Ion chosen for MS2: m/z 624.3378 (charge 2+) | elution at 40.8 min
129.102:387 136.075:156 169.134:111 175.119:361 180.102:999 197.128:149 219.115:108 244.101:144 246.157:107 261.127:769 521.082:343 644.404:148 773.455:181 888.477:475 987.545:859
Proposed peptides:
1) IM(ox)VDEATLLAR (99%)
Elemental formula: C53H94N14O18S | Calculated monoisotopic mass: 1246.6591 Da | Precursor mass error: +1.5 ppm | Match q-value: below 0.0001 | Source protein: Phosphogluconate dehydratase (edd, A0A0H3CB86) | Position in protein: 557-567
Labelled peaks:
175.12: y1
197.13: b2-CH4SO
246.16: y2
261.13: b2
644.40: y6
773.46: y7
888.48: y8
987.55: y9

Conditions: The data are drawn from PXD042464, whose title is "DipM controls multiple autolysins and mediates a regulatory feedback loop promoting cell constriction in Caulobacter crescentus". In terms of species, the sample is from Caulobacter vibrioides. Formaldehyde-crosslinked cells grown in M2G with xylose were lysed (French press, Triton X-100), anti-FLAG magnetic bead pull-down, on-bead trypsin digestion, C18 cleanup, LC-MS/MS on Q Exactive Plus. The sample: strain: NA1000 derivative; material: cells; extract: anti-FLAG co-immunoprecipitation after formaldehyde crosslinking. The peptides result from digestion with trypsin. Fragmentation: HCD; instrument: Q Exactive Plus.